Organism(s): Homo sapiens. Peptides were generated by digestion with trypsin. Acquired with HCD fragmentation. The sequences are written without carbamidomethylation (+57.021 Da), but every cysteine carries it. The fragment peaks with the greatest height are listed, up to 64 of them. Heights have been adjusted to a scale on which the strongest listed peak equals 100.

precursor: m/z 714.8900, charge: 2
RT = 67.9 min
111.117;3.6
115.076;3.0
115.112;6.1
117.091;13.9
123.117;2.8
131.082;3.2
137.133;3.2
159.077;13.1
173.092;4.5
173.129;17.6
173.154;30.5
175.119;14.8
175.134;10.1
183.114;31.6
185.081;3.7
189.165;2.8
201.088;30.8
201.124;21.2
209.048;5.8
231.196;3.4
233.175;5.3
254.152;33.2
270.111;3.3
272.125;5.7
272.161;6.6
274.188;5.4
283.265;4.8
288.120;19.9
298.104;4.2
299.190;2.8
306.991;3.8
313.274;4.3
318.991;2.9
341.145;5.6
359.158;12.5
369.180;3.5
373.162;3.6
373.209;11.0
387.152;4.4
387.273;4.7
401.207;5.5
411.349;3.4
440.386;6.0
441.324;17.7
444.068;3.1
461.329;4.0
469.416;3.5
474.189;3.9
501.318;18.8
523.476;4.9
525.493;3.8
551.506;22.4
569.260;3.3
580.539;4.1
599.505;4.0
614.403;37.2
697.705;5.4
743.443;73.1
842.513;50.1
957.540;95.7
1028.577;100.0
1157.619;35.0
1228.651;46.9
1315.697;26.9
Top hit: ISAEADVELNLVR
Estimated confidence: confident, 99%
Formula: C61H105N17O22; Calculated monoisotopic mass: 1427.7620 Da; Mass error: +2.4 ppm; From protein: GATOR1 complex protein NPRL2 (NPRL2, Q8WTW4); Neutral mass: 1427.765 Da
Interpreted peaks:
111.117;3.6 n/a
115.076;3.0 n/a
115.112;6.1 n/a
117.091;13.9 n/a
123.117;2.8 n/a
131.082;3.2 internal-SA-CO
137.133;3.2 n/a
159.077;13.1 internal-SA
173.092;4.5 internal-AE-CO
173.129;17.6 a2
173.154;30.5 n/a
175.119;14.8 y1
175.134;10.1 n/a
183.114;31.6 b2-H2O
185.081;3.7 n/a
189.165;2.8 n/a
201.088;30.8 internal-AE
201.124;21.2 b2
209.048;5.8 n/a
231.196;3.4 n/a
233.175;5.3 n/a
254.152;33.2 b3-H2O
270.111;3.3 internal-SAE-H2O
272.125;5.7 internal-AEA
272.161;6.6 b3
274.188;5.4 y2
283.265;4.8 n/a
288.120;19.9 internal-SAE
298.104;4.2 n/a
299.190;2.8 n/a
306.991;3.8 n/a
313.274;4.3 n/a
318.991;2.9 n/a
341.145;5.6 n/a
359.158;12.5 internal-SAEA
369.180;3.5 n/a
373.162;3.6 n/a
373.209;11.0 a4
387.152;4.4 internal-AEAD
387.273;4.7 y3
401.207;5.5 b4
411.349;3.4 n/a
440.386;6.0 n/a
441.324;17.7 n/a
444.068;3.1 n/a
461.329;4.0 n/a
469.416;3.5 n/a
474.189;3.9 n/a
501.318;18.8 y4
523.476;4.9 n/a
525.493;3.8 n/a
551.506;22.4 n/a
569.260;3.3 b6-H2O
580.539;4.1 n/a
599.505;4.0 n/a
614.403;37.2 y5
697.705;5.4 n/a
743.443;73.1 y6
842.513;50.1 y7
957.540;95.7 y8
1028.577;100.0 y9
1157.619;35.0 y10
1228.651;46.9 y11
1315.697;26.9 y12